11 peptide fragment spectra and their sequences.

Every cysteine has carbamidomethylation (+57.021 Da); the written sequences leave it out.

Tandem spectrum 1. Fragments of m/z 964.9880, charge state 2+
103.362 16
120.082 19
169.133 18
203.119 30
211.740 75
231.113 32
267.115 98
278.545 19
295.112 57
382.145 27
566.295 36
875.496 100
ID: M[+15.9949]FSTTEDLLPVISFNAK (prob. 90%)
Modified residues: oxidation on M1 | Monoisotopic mass: 1927.9601 Da | Backbone bonds with an ion: 4 of 16
Identified fragments: 120.082 [imm F], 231.113 [b2-CH4SO], 267.115 [a2], 295.112 [b2], 382.145 [b3], 566.295 [y5], 875.496 [y8]

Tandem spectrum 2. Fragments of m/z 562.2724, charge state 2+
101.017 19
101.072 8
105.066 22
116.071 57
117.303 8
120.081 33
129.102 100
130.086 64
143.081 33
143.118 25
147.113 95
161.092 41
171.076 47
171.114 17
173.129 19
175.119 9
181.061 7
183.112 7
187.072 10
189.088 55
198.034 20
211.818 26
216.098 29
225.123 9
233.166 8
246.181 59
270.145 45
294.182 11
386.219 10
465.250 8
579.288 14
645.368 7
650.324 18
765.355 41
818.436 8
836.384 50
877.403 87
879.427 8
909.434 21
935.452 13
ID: STVADANGNFK (prob. 99%)
Modified residues: none | Monoisotopic mass: 1122.5306 Da | Backbone bonds with an ion: 8 of 10
Identified fragments: 120.081 [imm F], 129.102 [y1-H2O], 130.086 [y1-NH3], 143.118 [int VA-CO], 147.113 [y1], 161.092 [a2], 171.076 [b2-H2O], 171.114 [int VA], 187.072 [int AD], 189.088 [b2], 270.145 [b3-H2O], 294.182 [y2], 465.250 [y4], 579.288 [y5], 650.324 [y6], 765.355 [y7], 836.384 [y8], 935.452 [y9]

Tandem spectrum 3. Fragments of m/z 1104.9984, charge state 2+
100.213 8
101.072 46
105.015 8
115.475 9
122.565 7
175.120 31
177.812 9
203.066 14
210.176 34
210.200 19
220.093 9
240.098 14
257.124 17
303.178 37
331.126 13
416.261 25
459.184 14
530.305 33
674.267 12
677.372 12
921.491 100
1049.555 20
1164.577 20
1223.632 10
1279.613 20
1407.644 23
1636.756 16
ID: SDQQNTQQDDQPFFNIQR (prob. 99%)
Modified residues: none | Monoisotopic mass: 2207.9832 Da | Backbone bonds with an ion: 15 of 17
Identified fragments: 101.072 [imm Q], 175.120 [y1], 203.066 [b2], 257.124 [int QQ], 303.178 [y2], 331.126 [b3], 416.261 [y3], 459.184 [b4], 530.305 [y4], 674.267 [b6], 677.372 [y5], 921.491 [y7], 1049.555 [y8], 1164.577 [y9], 1279.613 [y10], 1407.644 [y11], 1636.756 [y13]

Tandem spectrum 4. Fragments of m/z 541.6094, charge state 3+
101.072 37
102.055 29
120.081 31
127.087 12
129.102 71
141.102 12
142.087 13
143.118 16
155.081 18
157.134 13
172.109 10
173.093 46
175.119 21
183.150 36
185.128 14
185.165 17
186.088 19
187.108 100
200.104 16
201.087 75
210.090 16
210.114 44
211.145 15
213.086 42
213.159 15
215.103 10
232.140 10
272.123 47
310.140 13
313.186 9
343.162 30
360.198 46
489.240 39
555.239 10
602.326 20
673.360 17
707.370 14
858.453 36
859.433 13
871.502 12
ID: AEAAPDPIGQALEGAGR (prob. 99%)
Modified residues: none | Monoisotopic mass: 1621.8060 Da | Backbone bonds with an ion: 11 of 16
Identified fragments: 101.072 [imm Q], 102.055 [imm E], 173.093 [a2], 175.119 [y1], 186.088 [int GAG], 201.087 [b2], 232.140 [y2], 272.123 [b3], 310.140 [int PDP], 313.186 [int QAL], 343.162 [b4], 360.198 [y4], 489.240 [y5], 555.239 [b6], 602.326 [y6], 673.360 [y7], 858.453 [y9]

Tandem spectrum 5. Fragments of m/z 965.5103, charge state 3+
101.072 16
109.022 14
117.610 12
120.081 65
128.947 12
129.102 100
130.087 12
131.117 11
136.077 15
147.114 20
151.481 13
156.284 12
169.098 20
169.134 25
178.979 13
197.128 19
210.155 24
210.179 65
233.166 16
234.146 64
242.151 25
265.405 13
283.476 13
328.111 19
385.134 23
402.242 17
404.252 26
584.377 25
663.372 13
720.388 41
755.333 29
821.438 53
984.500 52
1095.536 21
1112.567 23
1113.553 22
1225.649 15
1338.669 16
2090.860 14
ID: KLTLQPATTGPDDIAFLQYTGGTTGISK (prob. 90%)
Modified residues: none | Monoisotopic mass: 2893.5073 Da | Backbone bonds with an ion: 10 of 27
Identified fragments: 101.072 [imm Q], 120.081 [imm F], 129.102 [y1-H2O], 130.087 [y1-NH3], 136.077 [imm Y], 147.114 [y1], 169.098 [int PA], 234.146 [y2], 242.151 [int LQ], 385.134 [int GPDD], 404.252 [y4], 584.377 [b5], 663.372 [y7], 720.388 [y8], 821.438 [y9], 984.500 [y10], 1095.536 [y11-NH3], 1112.567 [y11], 1225.649 [y12]

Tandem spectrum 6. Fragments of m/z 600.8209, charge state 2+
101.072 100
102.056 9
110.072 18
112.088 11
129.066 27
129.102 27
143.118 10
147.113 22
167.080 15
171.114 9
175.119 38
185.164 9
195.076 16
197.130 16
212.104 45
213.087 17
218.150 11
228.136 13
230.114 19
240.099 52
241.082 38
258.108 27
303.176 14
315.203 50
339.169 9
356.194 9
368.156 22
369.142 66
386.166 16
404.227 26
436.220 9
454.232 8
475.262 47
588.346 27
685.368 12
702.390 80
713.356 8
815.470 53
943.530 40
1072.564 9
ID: QEQINLATGAR (prob. 99%)
Modified residues: none | Monoisotopic mass: 1199.6258 Da | Backbone bonds with an ion: 9 of 10
Identified fragments: 101.072 [a1], 102.056 [imm E], 112.088 [imm R-NH3], 129.066 [int GA], 175.119 [y1], 228.136 [int IN], 230.114 [a2], 240.099 [b2-H2O], 241.082 [b2-NH3], 258.108 [b2], 303.176 [y3], 356.194 [int QIN], 368.156 [b3-H2O], 369.142 [b3-NH3], 386.166 [b3], 404.227 [y4], 475.262 [y5], 588.346 [y6], 685.368 [y7-NH3], 702.390 [y7], 815.470 [y8], 943.530 [y9], 1072.564 [y10]

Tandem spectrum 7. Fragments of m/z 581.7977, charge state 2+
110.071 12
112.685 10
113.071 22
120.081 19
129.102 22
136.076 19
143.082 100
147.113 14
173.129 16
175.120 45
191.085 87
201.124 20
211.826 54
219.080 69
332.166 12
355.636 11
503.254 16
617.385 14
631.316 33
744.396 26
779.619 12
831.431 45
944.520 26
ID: SMISIQAAADR (prob. 99%)
Modified residues: none | Monoisotopic mass: 1161.5812 Da | Backbone bonds with an ion: 6 of 10
Identified fragments: 143.082 [int AA], 173.129 [int IS-CO], 175.120 [y1], 191.085 [a2], 201.124 [int IS], 219.080 [b2], 332.166 [b3], 503.254 [y5], 631.316 [y6], 744.396 [y7], 831.431 [y8], 944.520 [y9]

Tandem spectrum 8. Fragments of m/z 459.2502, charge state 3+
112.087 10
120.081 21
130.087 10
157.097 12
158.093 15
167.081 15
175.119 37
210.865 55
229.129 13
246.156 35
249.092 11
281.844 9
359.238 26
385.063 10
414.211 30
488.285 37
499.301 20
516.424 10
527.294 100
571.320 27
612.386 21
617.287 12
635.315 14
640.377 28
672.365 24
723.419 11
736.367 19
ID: ARDALLTM[+15.9949]ELAR (prob. 99%)
Modified residues: oxidation on M8 | Monoisotopic mass: 1374.7289 Da | Backbone bonds with an ion: 8 of 11
Identified fragments: 112.087 [imm R-NH3], 158.093 [y1-NH3], 175.119 [y1], 229.129 [y2-NH3], 246.156 [y2], 249.092 [int TM[+15.9949]], 359.238 [y3], 414.211 [b4], 488.285 [y4], 499.301 [a5], 527.294 [b5], 571.320 [y5-CH4SO], 612.386 [a6], 635.315 [y5], 640.377 [b6], 672.365 [y6-CH4SO], 723.419 [b7-H2O], 736.367 [y6]

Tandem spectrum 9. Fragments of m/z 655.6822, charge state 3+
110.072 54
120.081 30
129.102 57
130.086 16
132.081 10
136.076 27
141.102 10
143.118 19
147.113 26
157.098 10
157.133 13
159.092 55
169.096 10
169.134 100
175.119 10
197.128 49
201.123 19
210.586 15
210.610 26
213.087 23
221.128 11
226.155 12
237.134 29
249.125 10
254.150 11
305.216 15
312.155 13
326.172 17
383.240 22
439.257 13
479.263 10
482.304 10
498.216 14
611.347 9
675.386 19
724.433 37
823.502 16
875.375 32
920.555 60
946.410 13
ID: VPDIGDYDAVPVIEVHVK (prob. 99%)
Modified residues: none | Monoisotopic mass: 1964.0255 Da | Backbone bonds with an ion: 11 of 17
Identified fragments: 110.072 [imm H], 129.102 [y1-H2O], 130.086 [y1-NH3], 136.076 [imm Y], 147.113 [y1], 169.134 [a2], 197.128 [b2], 213.087 [int PD], 237.134 [int VH], 312.155 [b3], 326.172 [int PDI], 383.240 [y3], 439.257 [int PVIE], 479.263 [int IEVH], 482.304 [y4], 498.216 [int PDIGD], 611.347 [y5], 675.386 [int PVIEVH], 724.433 [y6], 823.502 [y7], 875.375 [b8], 920.555 [y8], 946.410 [b9]

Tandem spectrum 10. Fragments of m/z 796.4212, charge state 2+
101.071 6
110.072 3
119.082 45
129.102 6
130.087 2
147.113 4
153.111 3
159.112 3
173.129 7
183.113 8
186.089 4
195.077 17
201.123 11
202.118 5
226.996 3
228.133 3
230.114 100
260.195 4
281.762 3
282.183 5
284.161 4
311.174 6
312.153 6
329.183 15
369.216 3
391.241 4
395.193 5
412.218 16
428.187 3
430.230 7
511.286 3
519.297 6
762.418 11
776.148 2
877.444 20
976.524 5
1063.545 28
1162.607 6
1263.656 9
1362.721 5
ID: GGLTTVEEKALGAM[+15.9949]AK (prob. 90%)
Modified residues: oxidation on M14 | Monoisotopic mass: 1590.8287 Da | Backbone bonds with an ion: 5 of 15
Identified fragments: 129.102 [y1-H2O], 130.087 [y1-NH3], 147.113 [y1], 201.123 [y2-NH3], 228.133 [b3], 311.174 [b4-H2O], 329.183 [b4], 412.218 [b5-H2O], 430.230 [b5], 511.286 [b6-H2O], 1063.545 [y10], 1162.607 [y11], 1263.656 [y12]

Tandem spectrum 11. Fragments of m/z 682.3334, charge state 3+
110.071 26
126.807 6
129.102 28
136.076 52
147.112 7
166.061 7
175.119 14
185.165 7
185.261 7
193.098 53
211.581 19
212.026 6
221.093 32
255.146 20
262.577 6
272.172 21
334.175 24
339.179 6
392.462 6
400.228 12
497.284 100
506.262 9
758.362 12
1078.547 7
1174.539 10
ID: GYIVSAHGTSSNLNM[+15.9949]PGAPR (prob. 90%)
Modified residues: oxidation on M15 | Monoisotopic mass: 2043.9796 Da | Backbone bonds with an ion: 8 of 19
Identified fragments: 110.071 [imm H], 136.076 [imm Y], 175.119 [y1], 193.098 [a2], 221.093 [b2], 255.146 [y2-NH3], 272.172 [y2], 334.175 [b3], 400.228 [y4], 497.284 [y5], 758.362 [y7], 1174.539 [b12]

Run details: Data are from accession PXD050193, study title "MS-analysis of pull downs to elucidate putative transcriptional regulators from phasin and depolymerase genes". Species sampled: Cupriavidus necator H16. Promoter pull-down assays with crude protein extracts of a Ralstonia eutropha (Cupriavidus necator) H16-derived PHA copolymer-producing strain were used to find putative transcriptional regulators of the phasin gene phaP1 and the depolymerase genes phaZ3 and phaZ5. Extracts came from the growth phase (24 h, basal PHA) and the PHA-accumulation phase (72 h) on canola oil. Protein cleavage by trypsin. For these measurements the instrument was Q Exactive HF. These are deconvoluted peaks, so an ion of higher charge, the precursor included, can appear at its 1+ m/z.